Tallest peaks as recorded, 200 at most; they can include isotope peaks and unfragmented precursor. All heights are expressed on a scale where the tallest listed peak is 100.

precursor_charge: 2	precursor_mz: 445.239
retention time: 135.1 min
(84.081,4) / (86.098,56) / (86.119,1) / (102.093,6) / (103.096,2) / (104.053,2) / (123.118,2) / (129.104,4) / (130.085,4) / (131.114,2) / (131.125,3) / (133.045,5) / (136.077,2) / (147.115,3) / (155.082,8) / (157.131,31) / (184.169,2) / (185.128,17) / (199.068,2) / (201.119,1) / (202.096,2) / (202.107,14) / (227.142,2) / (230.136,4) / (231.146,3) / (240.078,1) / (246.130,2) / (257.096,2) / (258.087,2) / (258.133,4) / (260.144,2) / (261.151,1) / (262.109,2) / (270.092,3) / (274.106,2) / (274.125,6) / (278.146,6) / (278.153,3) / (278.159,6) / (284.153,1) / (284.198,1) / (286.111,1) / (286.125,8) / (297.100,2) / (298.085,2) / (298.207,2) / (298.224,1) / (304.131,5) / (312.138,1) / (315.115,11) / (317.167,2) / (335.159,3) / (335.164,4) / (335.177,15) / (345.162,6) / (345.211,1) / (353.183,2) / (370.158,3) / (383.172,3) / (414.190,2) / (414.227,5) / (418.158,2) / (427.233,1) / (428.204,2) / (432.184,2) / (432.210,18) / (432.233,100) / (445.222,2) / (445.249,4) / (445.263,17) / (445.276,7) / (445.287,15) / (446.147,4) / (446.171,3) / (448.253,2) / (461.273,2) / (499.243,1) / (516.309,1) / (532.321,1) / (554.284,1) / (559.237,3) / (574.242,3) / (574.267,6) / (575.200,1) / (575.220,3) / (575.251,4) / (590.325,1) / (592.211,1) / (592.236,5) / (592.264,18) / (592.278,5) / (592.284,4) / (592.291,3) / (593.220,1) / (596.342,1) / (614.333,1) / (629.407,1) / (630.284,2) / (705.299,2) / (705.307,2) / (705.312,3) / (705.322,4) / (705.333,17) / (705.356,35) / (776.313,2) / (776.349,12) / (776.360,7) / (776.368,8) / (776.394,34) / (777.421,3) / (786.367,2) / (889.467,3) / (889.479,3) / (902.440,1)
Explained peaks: imm K-NH3 84.081; imm L/I 86.098; imm M 104.053; y1-H2O 129.104; y1-NH3 130.085; y1 147.115; int PG 155.082; a2 157.131; b2 185.128; y2-H2O 260.144; int AMA 274.125; y2 278.153; int PGM 286.125; y3-H2O 317.167; y3 335.177; int AMAA 345.162; y7²⁺ 353.183; y4 432.233; y7 705.333; y8 776.368; precursor 889.467
Likeliest peptide: IAMAAPGMK, 0.99
Chemical formula: C38H68N10O10S2; Theoretical neutral mass: 888.4561 Da; Intensity explained: 43%; Bond coverage: 6 of 8; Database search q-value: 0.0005; Source protein: Sideroflexin-2 isoform X2 (sfxn2.L, A0A8J1L4Z1); Protein positions: 233-241; Taxon: Xenopus laevis; Residues the ladder does not order: M3-A5

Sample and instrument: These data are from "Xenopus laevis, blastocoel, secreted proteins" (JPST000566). The biological source of the sample is Xenopus laevis. For digestion, trypsin was used.